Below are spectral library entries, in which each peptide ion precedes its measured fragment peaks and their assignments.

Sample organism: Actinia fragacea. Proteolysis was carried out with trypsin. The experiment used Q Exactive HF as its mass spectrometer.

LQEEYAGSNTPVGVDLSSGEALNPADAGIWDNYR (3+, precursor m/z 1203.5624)
Ion at 131.118, int. 22
Ion at 136.075, int. 31 = immonium Y
Ion at 141.102, int. 31 = internal PA-CO
Ion at 169.096, int. 30 = internal PA
Ion at 169.133, int. 21
Ion at 175.118, int. 85 = y1
Ion at 185.128, int. 24 = internal AL
Ion at 187.071, int. 23 = internal GE
Ion at 212.102, int. 22 = internal NP
Ion at 225.123, int. 23 = b2-NH3
Ion at 242.149, int. 101 = b2
Ion at 254.149, int. 29 = internal PVG
Ion at 258.107, int. 79 = internal QE
Ion at 259.091, int. 21 = internal EE
Ion at 272.123, int. 24 = internal GVD
Ion at 274.102, int. 29 = internal SGE
Ion at 284.123, int. 89 = internal PAD
Ion at 338.181, int. 51 = y2
Ion at 345.139, int. 42 = internal SGEA
Ion at 355.159, int. 46 = internal PADA
Ion at 361.133, int. 22 = internal SSGE
Ion at 371.191, int. 64 = b3
Ion at 387.149, int. 47 = internal QEE
Ion at 398.165, int. 31 = internal NPAD
Ion at 412.181, int. 33 = internal PADAG
Ion at 414.161, int. 24
Ion at 422.154, int. 32 = internal EEY
Ion at 432.170, int. 30
Ion at 452.223, int. 226 = y3
Ion at 468.243, int. 77 = internal PVGVD
Ion at 472.238, int. 28 = a4
Ion at 475.181, int. 22
Ion at 497.270, int. 22
Ion at 500.233, int. 65 = b4
Ion at 525.265, int. 28 = internal PADAGI
Ion at 527.244, int. 23
Ion at 545.254, int. 36
Ion at 550.213, int. 29 = internal QEEY
Ion at 567.250, int. 159 = y4
Ion at 581.327, int. 35 = internal PVGVDL
Ion at 589.244, int. 29
Ion at 594.247, int. 21
Ion at 604.221, int. 22
Ion at 621.247, int. 21
Ion at 630.293, int. 22 = y11-H2O 2+
Ion at 635.301, int. 23 = a5
Ion at 639.297, int. 209 = y11 2+
Ion at 642.270, int. 31
Ion at 659.297, int. 23
Ion at 660.280, int. 45
Ion at 663.296, int. 62 = b5
Ion at 696.314, int. 28 = y12 2+
Ion at 712.361, int. 21
Ion at 716.321, int. 21 = b6-H2O
Ion at 734.331, int. 83 = b6
Ion at 745.331, int. 30
Ion at 753.328, int. 399 = y5
Ion at 773.364, int. 41
Ion at 791.354, int. 36 = b7
Ion at 816.372, int. 45
Ion at 860.375, int. 22 = b8-H2O
Ion at 866.412, int. 81 = y6
Ion at 878.384, int. 48 = b8
Ion at 923.434, int. 343 = y7
Ion at 929.459, int. 28
Ion at 941.455, int. 62
Ion at 974.417, int. 22 = b9-H2O
Ion at 992.424, int. 40 = b9
Ion at 994.470, int. 366 = y8
Ion at 1012.492, int. 71
Ion at 1043.496, int. 23
Ion at 1044.486, int. 22
Ion at 1058.440, int. 24
Ion at 1075.464, int. 72 = b10-H2O
Ion at 1093.475, int. 215 = b10
Ion at 1109.496, int. 209 = y9
Ion at 1125.574, int. 59
Ion at 1180.533, int. 101 = y10
Ion at 1239.620, int. 77
Ion at 1258.600, int. 30 = y24 2+
Ion at 1259.584, int. 51 = y11-H2O
Ion at 1260.564, int. 38 = y11-NH3
Ion at 1271.585, int. 35 = b12-H2O
Ion at 1272.578, int. 39 = b12-NH3
Ion at 1277.586, int. 999 = y11
Ion at 1289.595, int. 57 = b12
Ion at 1346.614, int. 33 = b13
Ion at 1373.626, int. 21 = y12-H2O
Ion at 1374.607, int. 43 = y12-NH3
Ion at 1391.630, int. 412 = y12
Ion at 1402.595, int. 34
Ion at 1427.678, int. 25 = b14-H2O
Ion at 1428.669, int. 29 = b14-NH3
Ion at 1445.687, int. 53 = b14
Ion at 1504.712, int. 113 = y13
Ion at 1560.711, int. 24 = b15
Ion at 1575.748, int. 77 = y14
Ion at 1761.815, int. 45 = y16
Ion at 1848.847, int. 36 = y17
Ion at 1935.878, int. 22 = y18
Confidence: 0.99

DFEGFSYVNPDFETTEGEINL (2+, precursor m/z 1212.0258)
Ion at 102.055, int. 104 = immonium E
Ion at 120.081, int. 375 = immonium F
Ion at 136.075, int. 133 = immonium Y
Ion at 166.086, int. 99
Ion at 185.091, int. 83
Ion at 187.071, int. 278
Ion at 187.107, int. 170
Ion at 200.139, int. 238
Ion at 211.107, int. 129
Ion at 212.091, int. 356
Ion at 212.102, int. 87
Ion at 213.086, int. 162
Ion at 228.134, int. 670 = y2-H2O
Ion at 229.118, int. 650 = y2-NH3
Ion at 231.097, int. 115
Ion at 235.107, int. 560 = a2
Ion at 246.144, int. 999 = y2
Ion at 251.102, int. 136
Ion at 263.102, int. 480 = b2
Ion at 277.117, int. 302
Ion at 288.118, int. 142 = internal TEG
Ion at 292.128, int. 84 = internal GFS
Ion at 298.103, int. 92 = internal EGE-H2O
Ion at 300.154, int. 135 = internal GEI
Ion at 314.134, int. 96
Ion at 316.112, int. 197 = internal EGE
Ion at 332.160, int. 90
Ion at 334.138, int. 336 = internal FEG
Ion at 342.202, int. 88 = y3-NH3
Ion at 359.227, int. 313 = y3
Ion at 360.154, int. 217 = internal PDF
Ion at 365.148, int. 124
Ion at 378.163, int. 106 = internal FET
Ion at 392.143, int. 278 = b3
Ion at 403.160, int. 185
Ion at 415.179, int. 133
Ion at 417.160, int. 154 = internal TEGE
Ion at 431.155, int. 137 = b4-H2O
Ion at 443.189, int. 85
Ion at 449.165, int. 536 = b4
Ion at 453.212, int. 108
Ion at 474.198, int. 112 = internal NPDF
Ion at 489.196, int. 493 = internal PDFE
Ion at 494.190, int. 166
Ion at 518.216, int. 119
Ion at 548.211, int. 96
Ion at 550.227, int. 87
Ion at 551.213, int. 88
Ion at 568.240, int. 288 = a5
Ion at 572.232, int. 239
Ion at 578.221, int. 90 = b5-H2O
Ion at 586.211, int. 88
Ion at 590.243, int. 320 = internal PDFET
Ion at 596.232, int. 403 = b5
Ion at 603.239, int. 280
Ion at 624.227, int. 92
Ion at 629.245, int. 115
Ion at 631.291, int. 93
Ion at 647.251, int. 119
Ion at 651.274, int. 85
Ion at 655.268, int. 180 = a6
Ion at 665.246, int. 163 = b6-H2O
Ion at 673.281, int. 215
Ion at 681.246, int. 351
Ion at 683.258, int. 243 = b6
Ion at 686.277, int. 158
Ion at 691.291, int. 132 = internal PDFETT
Ion at 704.284, int. 141
Ion at 776.304, int. 87
Ion at 780.316, int. 121
Ion at 784.310, int. 111
Ion at 787.324, int. 113
Ion at 800.322, int. 184
Ion at 802.320, int. 232
Ion at 820.333, int. 224
Ion at 828.316, int. 353 = b7-H2O
Ion at 846.328, int. 300 = b7
Ion at 859.335, int. 103
Ion at 877.352, int. 198
Ion at 916.362, int. 142
Ion at 927.383, int. 264 = b8-H2O
Ion at 934.377, int. 134
Ion at 945.395, int. 326 = b8
Ion at 970.375, int. 95
Ion at 978.403, int. 124
Ion at 988.383, int. 173
Ion at 991.394, int. 91
Ion at 1006.396, int. 581
Ion at 1041.428, int. 119 = b9-H2O
Ion at 1059.441, int. 145 = b9
Ion at 1101.470, int. 120
Ion at 1102.444, int. 89
Ion at 1103.425, int. 84
Ion at 1119.482, int. 276
Ion at 1120.444, int. 282
Ion at 1216.498, int. 115
Ion at 1233.524, int. 198
Ion at 1234.517, int. 224
Ion at 1347.593, int. 146 = y12-NH3
Ion at 1364.623, int. 250 = y12
Confidence: 0.90

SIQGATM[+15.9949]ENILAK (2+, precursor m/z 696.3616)
Ion at 101.071, int. 518 = immonium Q
Ion at 102.055, int. 57 = immonium E
Ion at 110.071, int. 65
Ion at 120.081, int. 67
Ion at 129.102, int. 393 = y1-H2O
Ion at 130.086, int. 130 = y1-NH3
Ion at 132.076, int. 82
Ion at 133.043, int. 161
Ion at 136.075, int. 225
Ion at 145.097, int. 52
Ion at 147.112, int. 314 = y1
Ion at 159.091, int. 61
Ion at 171.149, int. 78
Ion at 173.092, int. 47
Ion at 173.128, int. 999 = a2
Ion at 175.118, int. 174
Ion at 185.164, int. 108
Ion at 186.087, int. 99
Ion at 199.107, int. 38
Ion at 199.144, int. 51
Ion at 199.180, int. 70
Ion at 200.139, int. 113 = y2-H2O
Ion at 201.123, int. 271 = b2
Ion at 211.141, int. 47
Ion at 217.081, int. 49
Ion at 218.149, int. 290 = y2
Ion at 221.128, int. 188
Ion at 226.082, int. 53
Ion at 226.118, int. 64
Ion at 227.174, int. 84
Ion at 228.133, int. 66
Ion at 242.149, int. 38
Ion at 243.108, int. 135
Ion at 249.122, int. 114
Ion at 257.123, int. 78 = internal QGA
Ion at 260.195, int. 42
Ion at 262.085, int. 60
Ion at 272.171, int. 342
Ion at 274.121, int. 62
Ion at 288.202, int. 38
Ion at 290.079, int. 219
Ion at 311.172, int. 41 = b3-H2O
Ion at 313.186, int. 70
Ion at 323.134, int. 52
Ion at 327.165, int. 50
Ion at 329.181, int. 96 = b3
Ion at 331.233, int. 162 = y3
Ion at 332.159, int. 70
Ion at 356.192, int. 70
Ion at 387.204, int. 141
Ion at 403.163, int. 46
Ion at 403.195, int. 45
Ion at 444.317, int. 55 = y4
Ion at 453.142, int. 71
Ion at 468.245, int. 55 = y8 2+
Ion at 470.168, int. 54
Ion at 471.152, int. 146
Ion at 486.724, int. 49
Ion at 488.177, int. 41
Ion at 546.787, int. 42
Ion at 555.299, int. 84
Ion at 555.796, int. 86
Ion at 558.360, int. 80 = y5
Ion at 572.312, int. 89
Ion at 578.293, int. 38
Ion at 578.787, int. 48
Ion at 587.298, int. 354 = y11-H2O 2+
Ion at 626.334, int. 60
Ion at 637.289, int. 47
Ion at 687.400, int. 127 = y6
Ion at 702.808, int. 57
Ion at 759.349, int. 38
Ion at 770.341, int. 47
Ion at 770.437, int. 42 = y7-CH4SO
Ion at 786.364, int. 138
Ion at 834.435, int. 125 = y7
Ion at 844.346, int. 88
Ion at 852.365, int. 68
Ion at 871.484, int. 106 = y8-CH4SO
Ion at 929.407, int. 45
Ion at 935.483, int. 186 = y8
Ion at 942.522, int. 38 = y9-CH4SO
Ion at 954.491, int. 49
Ion at 965.450, int. 166
Ion at 972.441, int. 188
Ion at 999.542, int. 215 = y10-CH4SO
Ion at 1006.514, int. 87 = y9
Ion at 1036.491, int. 81
Ion at 1043.477, int. 111 = b10-H2O
Ion at 1063.542, int. 293 = y10
Ion at 1110.571, int. 93 = b11-CH4SO
Ion at 1127.601, int. 51 = y11-CH4SO
Ion at 1144.527, int. 129
Ion at 1148.540, int. 48
Ion at 1149.556, int. 58
Ion at 1174.521, int. 54
Ion at 1174.567, int. 64 = b11
Ion at 1191.594, int. 72 = y11
Ion at 1192.581, int. 67
Ion at 1262.609, int. 41
Confidence: 0.99

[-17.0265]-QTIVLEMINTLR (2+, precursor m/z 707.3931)
Ion at 104.053, int. 13 = immonium M
Ion at 120.081, int. 11
Ion at 129.102, int. 12
Ion at 133.086, int. 43
Ion at 136.075, int. 31
Ion at 146.704, int. 11
Ion at 158.092, int. 14 = y1-NH3
Ion at 175.118, int. 157 = y1
Ion at 177.112, int. 13
Ion at 185.164, int. 94 = internal IV-CO
Ion at 213.159, int. 81 = internal IV
Ion at 215.138, int. 36 = internal TI
Ion at 243.133, int. 101 = internal LE
Ion at 245.132, int. 10 = internal MI
Ion at 269.067, int. 10
Ion at 271.176, int. 17 = y2-NH3
Ion at 280.164, int. 70
Ion at 288.202, int. 68 = y2
Ion at 298.175, int. 77 = a3
Ion at 303.771, int. 12
Ion at 308.159, int. 266 = b3-H2O
Ion at 311.170, int. 16
Ion at 326.170, int. 325 = b3
Ion at 342.202, int. 58 = internal VLE
Ion at 372.225, int. 12 = y3-NH3
Ion at 374.173, int. 32 = internal LEM
Ion at 389.249, int. 42 = y3
Ion at 397.243, int. 352 = a4
Ion at 425.238, int. 612 = b4
Ion at 486.268, int. 52 = y4-NH3
Ion at 503.291, int. 266 = y4
Ion at 510.329, int. 14 = a5
Ion at 538.322, int. 158 = b5
Ion at 599.349, int. 17 = y5-NH3
Ion at 616.375, int. 254 = y5
Ion at 667.364, int. 97 = b6
Ion at 730.388, int. 14 = y6-NH3
Ion at 747.415, int. 634 = y6
Ion at 798.408, int. 15 = b7
Ion at 840.427, int. 11
Ion at 841.423, int. 12
Ion at 858.444, int. 71 = y7-H2O
Ion at 859.435, int. 44 = y7-NH3
Ion at 876.457, int. 999 = y7
Ion at 971.532, int. 29 = y8-H2O
Ion at 972.518, int. 46 = y8-NH3
Ion at 989.541, int. 929 = y8
Ion at 1088.611, int. 99 = y9
Confidence: 0.99

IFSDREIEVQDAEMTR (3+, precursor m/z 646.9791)
Ion at 101.071, int. 182 = immonium Q
Ion at 102.055, int. 146 = immonium E
Ion at 104.053, int. 218 = immonium M
Ion at 110.071, int. 71
Ion at 116.070, int. 83
Ion at 120.081, int. 880 = immonium F
Ion at 129.102, int. 241
Ion at 130.086, int. 76
Ion at 136.075, int. 260
Ion at 143.081, int. 79
Ion at 147.112, int. 189
Ion at 158.092, int. 59 = y1-NH3
Ion at 159.091, int. 62
Ion at 161.092, int. 80
Ion at 169.133, int. 320
Ion at 175.118, int. 375 = y1
Ion at 181.097, int. 88
Ion at 183.149, int. 68
Ion at 187.144, int. 78
Ion at 189.086, int. 78
Ion at 197.128, int. 90
Ion at 199.071, int. 69
Ion at 200.139, int. 96 = internal VQ-CO
Ion at 201.122, int. 110
Ion at 211.073, int. 76
Ion at 215.138, int. 87
Ion at 216.097, int. 92 = internal QD-CO
Ion at 217.136, int. 571
Ion at 226.081, int. 75
Ion at 228.133, int. 105 = internal VQ
Ion at 233.164, int. 775 = a2
Ion at 242.149, int. 63
Ion at 244.092, int. 223 = internal QD
Ion at 245.131, int. 287
Ion at 246.090, int. 385
Ion at 261.159, int. 187 = b2
Ion at 262.118, int. 266
Ion at 276.167, int. 103 = y2
Ion at 292.128, int. 198
Ion at 316.167, int. 58
Ion at 365.217, int. 59
Ion at 391.194, int. 100
Ion at 393.158, int. 90
Ion at 407.206, int. 248 = y3
Ion at 416.684, int. 128 = y7-H2O 2+
Ion at 417.228, int. 85
Ion at 451.712, int. 221
Ion at 493.274, int. 82
Ion at 525.246, int. 163
Ion at 536.247, int. 267 = y4
Ion at 606.360, int. 89
Ion at 607.284, int. 620 = y5
Ion at 616.375, int. 71
Ion at 617.834, int. 143
Ion at 633.315, int. 90
Ion at 692.282, int. 142
Ion at 697.849, int. 59
Ion at 722.310, int. 896 = y6
Ion at 730.334, int. 229
Ion at 735.402, int. 110
Ion at 738.854, int. 135 = y12 2+
Ion at 741.365, int. 187
Ion at 748.352, int. 260
Ion at 797.909, int. 128
Ion at 805.364, int. 124
Ion at 829.401, int. 58
Ion at 830.882, int. 121 = y14-H2O 2+
Ion at 831.374, int. 193 = y14-NH3 2+
Ion at 832.364, int. 93 = y7-H2O
Ion at 832.462, int. 263
Ion at 833.342, int. 186 = y7-NH3
Ion at 839.885, int. 999 = y14 2+
Ion at 848.430, int. 186
Ion at 850.369, int. 551 = y7
Ion at 861.447, int. 140 = b7
Ion at 864.442, int. 73
Ion at 876.910, int. 60
Ion at 877.402, int. 168
Ion at 880.438, int. 61
Ion at 902.418, int. 703
Ion at 903.503, int. 120
Ion at 904.411, int. 108 = y15-H2O 2+
Ion at 904.912, int. 223 = y15-NH3 2+
Ion at 913.419, int. 569 = y15 2+
Ion at 934.421, int. 230
Ion at 949.434, int. 175 = y8
Ion at 957.459, int. 80
Ion at 962.490, int. 109 = a8
Ion at 972.476, int. 62 = b8-H2O
Ion at 978.485, int. 139
Ion at 990.485, int. 850 = b8
Ion at 1002.571, int. 173
Ion at 1033.497, int. 103
Ion at 1049.520, int. 579
Ion at 1072.487, int. 120
Ion at 1078.483, int. 109 = y9
Ion at 1089.555, int. 182 = b9
Ion at 1180.563, int. 153
Ion at 1219.547, int. 68
Ion at 1234.665, int. 110
Confidence: 0.99